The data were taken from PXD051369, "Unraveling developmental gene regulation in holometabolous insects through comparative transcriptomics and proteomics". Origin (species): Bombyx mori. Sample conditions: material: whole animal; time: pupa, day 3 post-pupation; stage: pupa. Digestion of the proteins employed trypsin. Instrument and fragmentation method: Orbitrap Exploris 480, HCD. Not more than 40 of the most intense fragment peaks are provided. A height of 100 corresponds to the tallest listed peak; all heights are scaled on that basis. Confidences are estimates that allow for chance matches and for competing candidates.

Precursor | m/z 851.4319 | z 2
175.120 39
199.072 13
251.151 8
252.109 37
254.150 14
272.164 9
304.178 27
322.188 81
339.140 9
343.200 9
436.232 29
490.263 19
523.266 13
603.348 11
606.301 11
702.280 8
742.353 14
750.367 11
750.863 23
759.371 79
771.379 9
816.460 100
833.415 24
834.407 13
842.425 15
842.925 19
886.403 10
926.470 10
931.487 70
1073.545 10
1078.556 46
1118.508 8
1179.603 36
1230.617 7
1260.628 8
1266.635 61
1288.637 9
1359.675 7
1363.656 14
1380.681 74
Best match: ALHNSTFN[+0.9840]GGVISVER
Confidence in the match: 99%
Modifications: deamidation on N8 | Intensity explained: 84% | Backbone bonds with an ion: 10 of 15 | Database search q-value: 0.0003 | Observed mass: 1700.849 Da
Interpreted peaks:
mz,ion
816.460,y(8)
322.188,b(3)
759.371,y(14)^2+
1380.681,y(13)
931.487,y(9)
1266.635,y(12)
1078.556,y(10)
175.120,y(1)
252.109,internal HN
1179.603,y(11)
436.232,b(4)
304.178,b(3)-H2O
750.863,y(14)-NH3^2+
842.925,parent-NH3^2+
490.263,y(4)
842.425,parent-H2O^2+
1363.656,y(13)-NH3
523.266,b(5)
750.367,y(14)-H2O^2+
606.301,b(6)-H2O
603.348,y(5)
886.403,b(8)
339.140,internal HNS
771.379,b(7)
251.151,internal LH